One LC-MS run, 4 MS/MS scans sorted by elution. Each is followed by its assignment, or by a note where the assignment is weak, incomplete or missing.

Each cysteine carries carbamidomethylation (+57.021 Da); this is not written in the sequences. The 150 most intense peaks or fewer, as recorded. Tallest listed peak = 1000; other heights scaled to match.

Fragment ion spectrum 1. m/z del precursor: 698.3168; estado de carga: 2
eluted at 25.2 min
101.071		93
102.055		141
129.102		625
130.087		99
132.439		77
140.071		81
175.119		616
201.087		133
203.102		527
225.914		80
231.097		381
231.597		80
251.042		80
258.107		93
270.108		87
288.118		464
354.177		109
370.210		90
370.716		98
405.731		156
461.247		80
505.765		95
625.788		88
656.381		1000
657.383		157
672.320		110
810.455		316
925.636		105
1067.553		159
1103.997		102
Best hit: TEGAEAT[+79.9663]PGAQKR
Confidence in the match: 0.99
Not ruled out: none in contention
Formula: C53H91N18O24P | Theoretical neutral mass: 1394.6191 Da | Explained intensity: 73% | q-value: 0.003 | Observed mass: 1394.619 Da
Annotated peaks: 175.12: y1, 656.38: y6, 231.10: b2, 288.12: b3, 370.21: y7-H3PO4 2+, 810.46: y8-H3PO4, 405.73: y8-H3PO4 2+, 505.77: y10-H3PO4 2+, 1067.55: y11-H3PO4, 270.11: b3-H2O, 203.10: a2, 201.09: internal AE, 258.11: internal EGA, 354.18: internal PGAQ, 101.07: imm Q, 102.06: imm E, 657.38: y6 13C

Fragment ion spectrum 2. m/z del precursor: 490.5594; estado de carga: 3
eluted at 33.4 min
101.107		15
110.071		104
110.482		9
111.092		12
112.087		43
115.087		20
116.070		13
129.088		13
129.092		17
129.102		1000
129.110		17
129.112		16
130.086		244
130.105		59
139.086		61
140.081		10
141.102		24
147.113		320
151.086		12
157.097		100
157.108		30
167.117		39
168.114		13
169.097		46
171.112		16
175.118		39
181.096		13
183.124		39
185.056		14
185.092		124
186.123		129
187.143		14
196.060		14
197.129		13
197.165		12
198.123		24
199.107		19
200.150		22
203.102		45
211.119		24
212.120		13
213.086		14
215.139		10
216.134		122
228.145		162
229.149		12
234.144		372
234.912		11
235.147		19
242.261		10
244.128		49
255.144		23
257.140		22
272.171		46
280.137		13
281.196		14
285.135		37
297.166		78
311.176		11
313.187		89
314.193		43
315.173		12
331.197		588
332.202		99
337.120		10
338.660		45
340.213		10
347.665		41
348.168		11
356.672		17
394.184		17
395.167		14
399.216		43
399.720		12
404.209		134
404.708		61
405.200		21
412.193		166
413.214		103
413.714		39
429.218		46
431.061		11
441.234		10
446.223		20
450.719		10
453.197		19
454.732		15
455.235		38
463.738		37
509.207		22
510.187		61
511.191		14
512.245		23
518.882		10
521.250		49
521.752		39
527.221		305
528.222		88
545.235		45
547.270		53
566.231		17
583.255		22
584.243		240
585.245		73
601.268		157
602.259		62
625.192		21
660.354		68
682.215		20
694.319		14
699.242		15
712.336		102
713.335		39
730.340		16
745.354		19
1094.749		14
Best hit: RAS[+79.9663]DDGKLTDPSK
Confidence in the match: 0.99
Not ruled out: none in contention
Formula: C56H97N18O26P | Theoretical neutral mass: 1468.6559 Da | Explained intensity: 72% | Observed mass: 1468.656 Da
Annotated peaks: 147.11: y1, 234.14: y2, 331.20: y3, 446.22: y4, 547.27: y5, 660.35: y6, 228.15: b2, 625.19: b5, 682.22: b6, 129.10: y1-H2O, 130.09: y1-NH3, 216.13: y2-H2O, 313.19: y3-H2O, 157.10: y3-H2O 2+, 211.12: b2-NH3, 297.17: b3-H3PO4, 412.19: b4-H3PO4, 527.22: b5-H3PO4, 584.24: b6-H3PO4, 712.34: b7-H3PO4, 356.67: b7-H3PO4 2+, 413.21: b8-H3PO4 2+, 453.20: b8-H2O 2+, 463.74: b9-H3PO4 2+, 521.25: b10-H3PO4 2+, 129.11: a1, 200.15: a2, 185.09: internal PS, 186.12: internal GK, 187.14: internal LT-CO, 197.13: internal LT-H2O, 213.09: internal DP, 215.14: internal LT, 101.11: imm K, 112.09: imm R-NH3, 229.15: b2 13C, 235.15: y2 13C, 314.19: y3-H2O 13C, 332.20: y3 13C, 413.71: b8-H3PO4 2+ 13C, 521.75: b10-H3PO4 2+ 13C, 528.22: b5-H3PO4 13C, 585.25: b6-H3PO4 13C, 713.34: b7-H3PO4 13C

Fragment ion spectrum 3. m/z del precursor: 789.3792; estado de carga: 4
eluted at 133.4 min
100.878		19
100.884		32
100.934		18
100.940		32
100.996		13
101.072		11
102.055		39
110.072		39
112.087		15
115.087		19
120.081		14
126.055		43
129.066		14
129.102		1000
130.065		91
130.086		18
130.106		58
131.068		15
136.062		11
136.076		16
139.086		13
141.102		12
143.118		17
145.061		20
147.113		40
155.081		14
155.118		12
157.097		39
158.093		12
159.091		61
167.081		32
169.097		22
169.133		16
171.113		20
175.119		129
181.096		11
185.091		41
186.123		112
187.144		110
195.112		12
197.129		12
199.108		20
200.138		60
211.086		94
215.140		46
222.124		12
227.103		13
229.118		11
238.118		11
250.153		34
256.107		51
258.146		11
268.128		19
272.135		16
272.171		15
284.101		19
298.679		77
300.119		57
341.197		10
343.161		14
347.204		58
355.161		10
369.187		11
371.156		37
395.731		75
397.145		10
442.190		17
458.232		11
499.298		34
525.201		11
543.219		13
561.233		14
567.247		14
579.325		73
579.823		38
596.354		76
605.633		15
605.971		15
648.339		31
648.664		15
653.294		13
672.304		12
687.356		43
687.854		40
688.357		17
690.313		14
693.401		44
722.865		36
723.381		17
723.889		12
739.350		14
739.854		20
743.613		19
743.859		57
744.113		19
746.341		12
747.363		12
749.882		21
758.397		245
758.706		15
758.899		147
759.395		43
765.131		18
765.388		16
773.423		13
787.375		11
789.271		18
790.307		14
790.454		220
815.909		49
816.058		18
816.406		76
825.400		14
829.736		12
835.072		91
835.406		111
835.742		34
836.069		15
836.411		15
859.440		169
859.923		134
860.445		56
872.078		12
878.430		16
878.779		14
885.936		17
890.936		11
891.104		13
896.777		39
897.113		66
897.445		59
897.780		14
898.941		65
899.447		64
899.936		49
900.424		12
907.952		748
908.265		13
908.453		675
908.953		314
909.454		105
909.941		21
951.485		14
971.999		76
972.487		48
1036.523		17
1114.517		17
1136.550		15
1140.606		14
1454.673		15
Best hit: LS[+79.9663]WGKGSSGGSGAKPSDAASEAARPATSTLNR
Confidence in the match: 0.35
Not ruled out: LSWGKGS[+79.9663]SGGSGAKPSDAASEAARPATSTLNR 0.25; LSWGKGSS[+79.9663]GGSGAKPSDAASEAARPATSTLNR 0.20; LSWGKGSSGGS[+79.9663]GAKPSDAASEAARPATSTLNR 0.05
The doubt is over which residue is modified.
Observed mass: 3153.488 Da
Annotated peaks, assuming the first: 175.12: y1, 579.33: y11 2+, 687.36: y13 2+, 722.87: y14 2+, 758.40: y15 2+, 815.91: y16 2+, 859.44: y17 2+, 907.95: y18 2+, 605.63: y18 3+, 972.00: y19 2+, 648.34: y19 3+, 1136.55: y24 2+, 816.06: y26 3+, 835.07: y27 3+, 896.78: y29 3+, 355.16: b6 2+, 442.19: b8 2+, 690.31: b22 3+, 158.09: y1-NH3, 272.14: y2-NH3, 1140.61: y11-NH3, 749.88: y15-NH3 2+, 898.94: y18-H2O 2+, 369.19: b3-H3PO4, 1114.52: b13-H3PO4, 885.94: b20-H3PO4 2+, 300.12: internal PSD, 371.16: internal PSDA, 102.06: imm E, 112.09: imm R-NH3, 159.09: imm W, 579.82: y11 2+ 13C, 605.97: y18 3+ 13C, 687.85: y13 2+ 13C, 688.36: y13 2+ 13C2, 758.90: y15 2+ 13C, 759.40: y15 2+ 13C2, 816.41: y16 2+ 13C, 835.41: y27 3+ 13C, 835.74: y27 3+ 13C2, 836.07: y27 3+ 13C3, 897.11: y29 3+ 13C, 897.45: y29 3+ 13C2, 897.78: y29 3+ 13C3, 899.45: y18-H2O 2+ 13C, 908.45: y18 2+ 13C, 908.95: y18 2+ 13C2, 909.45: y18 2+ 13C3

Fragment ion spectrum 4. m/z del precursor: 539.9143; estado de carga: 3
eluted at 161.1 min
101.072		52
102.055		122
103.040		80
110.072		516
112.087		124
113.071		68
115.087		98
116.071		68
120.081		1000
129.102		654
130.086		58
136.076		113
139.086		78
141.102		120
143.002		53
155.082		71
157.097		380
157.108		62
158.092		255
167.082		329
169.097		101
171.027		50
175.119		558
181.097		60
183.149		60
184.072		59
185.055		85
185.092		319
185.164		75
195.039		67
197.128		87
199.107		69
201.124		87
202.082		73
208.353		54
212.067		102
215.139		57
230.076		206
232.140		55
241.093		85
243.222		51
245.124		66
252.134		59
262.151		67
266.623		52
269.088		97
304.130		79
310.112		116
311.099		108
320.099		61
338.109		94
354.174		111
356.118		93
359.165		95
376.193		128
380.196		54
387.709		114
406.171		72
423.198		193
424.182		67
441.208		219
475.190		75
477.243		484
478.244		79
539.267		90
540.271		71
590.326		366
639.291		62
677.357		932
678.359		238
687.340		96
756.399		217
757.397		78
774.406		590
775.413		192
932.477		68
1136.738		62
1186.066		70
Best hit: LSNGS[+79.9663]FSAPSLTNSR
Confidence in the match: 0.65
Not ruled out: LS[+79.9663]NGSFSAPSLTNSR 0.20; LSNGSFS[+79.9663]APSLTNSR 0.10
The doubt is over which residue is modified.
Observed mass: 1616.721 Da
Annotated peaks, assuming the first: 175.12: y1, 262.15: y2, 376.19: y3, 477.24: y4, 590.33: y5, 677.36: y6, 774.41: y7, 387.71: y7 2+, 932.48: y9, 201.12: b2, 157.11: y1-H2O, 158.09: y1-NH3, 245.12: y2-NH3, 359.17: y3-NH3, 756.40: y7-H2O, 354.17: b4-H2O, 441.21: b5-H3PO4, 141.10: internal AP-CO, 157.10: internal PS-CO, 167.08: internal PS-H2O, 169.10: internal AP, 184.07: internal SN-H2O, 185.09: internal PS, 197.13: internal LT-H2O, 202.08: internal SN, 215.14: internal LT, 112.09: imm R-NH3, 120.08: imm F, 478.24: y4 13C, 678.36: y6 13C, 757.40: y7-H2O 13C, 775.41: y7 13C

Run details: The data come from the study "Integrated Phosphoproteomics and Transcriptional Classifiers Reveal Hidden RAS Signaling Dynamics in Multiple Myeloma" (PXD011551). Species: Homo sapiens. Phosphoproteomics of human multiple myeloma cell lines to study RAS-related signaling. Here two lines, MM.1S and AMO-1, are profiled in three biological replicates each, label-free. Sample details: health: multiple myeloma; strain: MM.1S; extract: phosphopeptide enrichment (Fe3+-IMAC). Protease used: trypsin. Spectra from Q Exactive Plus, fragmentation method HCD.